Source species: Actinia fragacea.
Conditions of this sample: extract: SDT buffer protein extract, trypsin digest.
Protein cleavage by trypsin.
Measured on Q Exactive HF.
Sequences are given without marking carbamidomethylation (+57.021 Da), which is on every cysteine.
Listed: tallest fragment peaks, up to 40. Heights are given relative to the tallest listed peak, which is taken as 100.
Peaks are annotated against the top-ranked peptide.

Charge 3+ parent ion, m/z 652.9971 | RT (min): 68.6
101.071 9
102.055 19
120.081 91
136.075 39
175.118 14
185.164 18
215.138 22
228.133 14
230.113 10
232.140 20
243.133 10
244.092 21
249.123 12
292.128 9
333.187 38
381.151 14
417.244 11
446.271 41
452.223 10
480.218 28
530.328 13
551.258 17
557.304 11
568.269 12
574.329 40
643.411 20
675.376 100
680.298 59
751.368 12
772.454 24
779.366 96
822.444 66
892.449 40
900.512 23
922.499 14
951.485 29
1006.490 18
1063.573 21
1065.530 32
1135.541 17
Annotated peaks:
a2 101.07
imm. E 102.06
imm. F 120.08
y1 175.12
int(LT) 215.14
int(LN) 228.13
int(TQ) 230.11
y2 232.14
b3 244.09
int(FT) 249.12
y3 333.19
b4 381.15
y4 446.27
a5 452.22
b5 480.22
b6 551.26
y5-NH3 557.30
b11²⁺ 568.27
y5 574.33
y6 675.38
b7 680.30
a8 751.37
b8 779.37
y7 822.44
b9 892.45
y8 951.49
b10 1006.49
y9 1065.53
b11 1135.54
Ranking:
1) AGDHVAEVLNEFTQLTGR 99%
PTMs: none
Formula: C84H133N25O29
Explained intensity: 82%
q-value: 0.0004
Neutral mass: 1955.969 Da
Cleavage: one end was not made by the enzyme